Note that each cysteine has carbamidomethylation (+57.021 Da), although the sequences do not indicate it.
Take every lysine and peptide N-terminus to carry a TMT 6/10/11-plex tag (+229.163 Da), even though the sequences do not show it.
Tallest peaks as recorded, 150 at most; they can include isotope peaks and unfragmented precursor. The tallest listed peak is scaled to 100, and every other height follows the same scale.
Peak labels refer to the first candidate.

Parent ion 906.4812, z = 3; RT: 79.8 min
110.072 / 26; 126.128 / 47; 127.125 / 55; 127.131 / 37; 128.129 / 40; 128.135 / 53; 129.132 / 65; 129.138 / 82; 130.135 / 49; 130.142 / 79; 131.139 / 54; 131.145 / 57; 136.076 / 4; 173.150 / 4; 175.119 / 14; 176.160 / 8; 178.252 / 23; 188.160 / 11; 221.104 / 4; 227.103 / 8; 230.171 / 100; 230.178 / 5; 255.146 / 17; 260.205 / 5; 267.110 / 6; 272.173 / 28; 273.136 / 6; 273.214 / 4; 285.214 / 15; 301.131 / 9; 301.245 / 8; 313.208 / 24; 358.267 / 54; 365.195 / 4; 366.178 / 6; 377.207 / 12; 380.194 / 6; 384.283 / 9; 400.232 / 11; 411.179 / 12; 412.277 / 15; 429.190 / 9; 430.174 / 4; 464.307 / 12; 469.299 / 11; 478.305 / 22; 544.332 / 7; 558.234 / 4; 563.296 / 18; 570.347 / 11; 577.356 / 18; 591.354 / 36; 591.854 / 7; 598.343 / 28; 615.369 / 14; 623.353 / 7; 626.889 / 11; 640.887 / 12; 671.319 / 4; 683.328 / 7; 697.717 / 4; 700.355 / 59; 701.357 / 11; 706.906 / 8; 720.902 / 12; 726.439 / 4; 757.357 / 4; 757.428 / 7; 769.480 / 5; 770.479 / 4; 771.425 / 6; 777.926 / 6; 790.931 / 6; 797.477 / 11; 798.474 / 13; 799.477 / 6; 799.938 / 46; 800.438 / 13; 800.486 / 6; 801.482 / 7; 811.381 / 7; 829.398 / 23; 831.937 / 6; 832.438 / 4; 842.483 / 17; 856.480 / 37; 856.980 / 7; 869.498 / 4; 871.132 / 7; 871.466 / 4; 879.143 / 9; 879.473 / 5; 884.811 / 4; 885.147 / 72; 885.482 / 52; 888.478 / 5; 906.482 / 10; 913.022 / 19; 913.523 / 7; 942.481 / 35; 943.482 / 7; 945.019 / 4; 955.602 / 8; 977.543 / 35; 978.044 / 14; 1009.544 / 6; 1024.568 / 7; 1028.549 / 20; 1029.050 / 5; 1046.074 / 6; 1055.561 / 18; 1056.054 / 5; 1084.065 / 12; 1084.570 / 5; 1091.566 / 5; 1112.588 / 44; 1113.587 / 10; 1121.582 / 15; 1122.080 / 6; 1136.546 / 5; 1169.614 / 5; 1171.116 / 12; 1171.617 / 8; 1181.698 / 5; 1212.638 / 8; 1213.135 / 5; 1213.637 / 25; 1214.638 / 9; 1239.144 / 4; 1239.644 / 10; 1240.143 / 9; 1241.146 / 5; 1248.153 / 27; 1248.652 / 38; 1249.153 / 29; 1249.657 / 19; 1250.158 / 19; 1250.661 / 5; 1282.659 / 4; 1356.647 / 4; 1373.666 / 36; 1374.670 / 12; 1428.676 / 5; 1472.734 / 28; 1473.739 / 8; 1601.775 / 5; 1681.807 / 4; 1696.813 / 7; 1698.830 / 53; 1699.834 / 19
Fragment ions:
| m/z | ion |
|---|---|
| 110.072 | immonium H |
| 126.128 | tag reporter |
| 127.125 | tag reporter |
| 127.131 | tag reporter |
| 128.129 | tag reporter |
| 128.135 | tag reporter |
| 129.132 | tag reporter |
| 129.138 | tag reporter |
| 130.135 | tag reporter |
| 130.142 | tag reporter |
| 131.139 | tag reporter |
| 131.145 | tag reporter |
| 136.076 | immonium Y |
| 175.119 | y1 |
| 230.171 | intact tag |
| 255.146 | y2-NH3 |
| 272.173 | y2 |
| 377.207 | b1 |
| 380.194 | LEH internal |
| 400.232 | y3 |
| 412.277 | b2-CH4SO |
| 429.190 | HYQ internal |
| 430.174 | EHY internal |
| 469.299 | b3-CH4SO |
| 544.332 | GEK internal |
| 558.234 | EHYQ internal |
| 563.296 | y4 |
| 598.343 | b4-CH4SO |
| 623.353 | b7++ |
| 683.328 | y5-NH3 |
| 700.355 | y5 |
| 701.357 | y5 isotope |
| 811.381 | y6-H2O |
| 829.398 | y6 |
| 831.937 | b11++ |
| 832.438 | b11++ isotope |
| 885.147 | precursor-CH4SO+++ |
| 885.482 | precursor-CH4SO+++ isotope |
| 888.478 | b12++ |
| 906.482 | precursor+++ |
| 942.481 | y7 |
| 943.482 | y7 isotope |
| 945.019 | b13++ |
| 955.602 | b5-CH4SO |
| 1009.544 | b14++ |
| 1028.549 | y15++ |
| 1029.050 | y15++ isotope |
| 1055.561 | y8 |
| 1084.065 | y16-H2O++ |
| 1084.570 | y16-H2O++ isotope |
| 1112.588 | y9 |
| 1113.587 | y9 isotope |
| 1121.582 | y17++ |
| 1122.080 | y17++ isotope |
| 1171.116 | y18++ |
| 1171.617 | y18++ isotope |
| 1181.698 | b7-CH4SO |
| 1213.637 | y10 |
| 1214.638 | y10 isotope |
| 1356.647 | y11-NH3 |
| 1373.666 | y11 |
| 1374.670 | y11 isotope |
| 1472.734 | y12 |
| 1473.739 | y12 isotope |
| 1601.775 | y13 |
| 1681.807 | y14-NH3 |
| 1698.830 | y14 |
| 1699.834 | y14 isotope |
ID: M(+15.99)VGEKPEVCTGILEHYQPR
Confidence in the match: 99%
Not ruled out: -
Modifications: oxidation on M1; Formula: C113[13C]8H195N29[15N]2O35S2; Mass error: +5.0 ppm; Explained intensity: 63%; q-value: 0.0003; Protein match: Glycine--tRNA ligase beta subunit (glyS, B8FUJ0); Protein positions: 419-437; Taxon: Desulfitobacterium hafniense; Precursor neutral mass: 2716.422 Da; Order not shown by the fragments: G3-E4

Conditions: The origin of the sample is Desulfitobacterium hafniense DCB-2. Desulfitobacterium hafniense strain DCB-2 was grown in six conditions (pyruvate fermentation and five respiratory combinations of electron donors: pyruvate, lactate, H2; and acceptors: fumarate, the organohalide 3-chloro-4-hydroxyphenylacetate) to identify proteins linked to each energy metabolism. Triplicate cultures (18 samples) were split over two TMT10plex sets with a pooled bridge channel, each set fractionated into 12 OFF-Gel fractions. Enzyme: trypsin. Acquisition details: instrument Orbitrap Fusion Lumos, fragmentation HCD.